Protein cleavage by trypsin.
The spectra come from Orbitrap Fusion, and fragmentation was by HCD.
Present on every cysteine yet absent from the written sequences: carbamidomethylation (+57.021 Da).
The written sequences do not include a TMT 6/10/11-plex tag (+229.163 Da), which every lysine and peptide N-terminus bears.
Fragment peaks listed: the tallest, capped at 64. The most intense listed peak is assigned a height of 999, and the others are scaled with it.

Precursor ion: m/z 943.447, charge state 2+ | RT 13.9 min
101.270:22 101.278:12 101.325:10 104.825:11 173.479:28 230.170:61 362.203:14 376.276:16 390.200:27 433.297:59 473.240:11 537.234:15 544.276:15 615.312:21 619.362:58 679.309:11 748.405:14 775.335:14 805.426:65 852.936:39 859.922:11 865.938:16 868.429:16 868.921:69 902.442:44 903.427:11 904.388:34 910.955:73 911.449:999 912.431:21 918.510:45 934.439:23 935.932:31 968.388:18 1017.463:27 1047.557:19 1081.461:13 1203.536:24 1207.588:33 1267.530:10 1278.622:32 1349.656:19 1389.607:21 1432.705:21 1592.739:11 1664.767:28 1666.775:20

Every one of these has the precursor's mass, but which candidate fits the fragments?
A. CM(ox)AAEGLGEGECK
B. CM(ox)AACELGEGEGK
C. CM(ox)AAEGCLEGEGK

B, that is, CM(ox)AACELGEGEGK.

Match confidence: almost certain
Marked peaks:
precursor-CH4SO++: 911.449
y6: 805.426
cleaved tag: 230.170
y2: 433.297
y4: 619.362
y7: 918.510
b6-CH4SO: 904.388
y9: 1207.588
y10: 1278.622
b1: 390.200
b7-CH4SO: 1017.463
b9-CH4SO: 1203.536
precursor-H2O++: 934.439
b4-CH4SO: 615.312
b11-CH4SO: 1389.607
y8: 1047.557
y11: 1349.656
b6: 968.388
y1: 376.276
b2: 537.234
b3-CH4SO: 544.276
y5: 748.405
a1: 362.203
b7: 1081.461
b4: 679.309
b2-CH4SO: 473.240
b9: 1267.530